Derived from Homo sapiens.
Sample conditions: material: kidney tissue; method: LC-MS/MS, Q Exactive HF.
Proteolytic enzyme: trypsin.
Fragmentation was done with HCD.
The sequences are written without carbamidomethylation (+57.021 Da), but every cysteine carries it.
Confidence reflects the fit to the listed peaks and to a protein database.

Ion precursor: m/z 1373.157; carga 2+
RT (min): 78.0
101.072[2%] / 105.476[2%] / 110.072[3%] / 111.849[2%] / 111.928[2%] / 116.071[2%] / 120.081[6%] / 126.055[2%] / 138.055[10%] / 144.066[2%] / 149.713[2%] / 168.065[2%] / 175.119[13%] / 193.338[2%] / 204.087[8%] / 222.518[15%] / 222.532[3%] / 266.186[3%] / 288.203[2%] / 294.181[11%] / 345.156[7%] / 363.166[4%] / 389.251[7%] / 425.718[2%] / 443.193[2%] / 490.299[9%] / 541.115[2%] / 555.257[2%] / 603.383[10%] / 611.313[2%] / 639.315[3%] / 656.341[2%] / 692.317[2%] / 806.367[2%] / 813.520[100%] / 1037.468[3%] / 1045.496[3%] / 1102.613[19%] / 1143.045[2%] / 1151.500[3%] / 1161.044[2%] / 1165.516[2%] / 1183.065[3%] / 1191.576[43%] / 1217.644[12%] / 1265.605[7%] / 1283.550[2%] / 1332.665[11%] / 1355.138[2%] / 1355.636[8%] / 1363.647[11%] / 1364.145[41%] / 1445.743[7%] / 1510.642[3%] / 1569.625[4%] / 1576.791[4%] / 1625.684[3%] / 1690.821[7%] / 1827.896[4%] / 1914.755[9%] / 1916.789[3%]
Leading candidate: QSFPPVCTHNMLDDSSDPILTTIR at M+1, 90%
Elemental formula: C117H186N32O40S2
Monoisotopic mass: 2743.2946 Da
Explained intensity: 79%
Source protein: Glycogen [starch] synthase, muscle (GYS1, P13807)
Location: 438-461
Measured neutral mass: 2744.299 Da (M+1 peak)
Stretches of unproven order: Q1-F3, P5-V6, C7-T8, S15-D17, P18-I19
Annotation: a1 101.072, imm(H) 110.072, imm(F) 120.081, y1 175.119, y2 288.203, int. PPV 294.181, b3-H2O 345.156, b3 363.166, y3 389.251, b4-NH3 443.193, y4 490.299, int. PPVCT 555.257, y5 603.383, b6-NH3 639.315, b6 656.341, int. PPVCTH 692.317, y7 813.520, y10 1102.613, y20^2+ 1143.045, b10-NH3 1151.500, y21-NH3^2+ 1183.065, y21^2+ 1191.576, y11 1217.644, y12 1332.665, precursor-H2O^2+ 1363.647, precursor-NH3^2+ 1364.145, y13 1445.743, b13-NH3 1510.642, y14 1576.791, b14-NH3 1625.684, y15 1690.821, y16 1827.896, b17-NH3 1914.755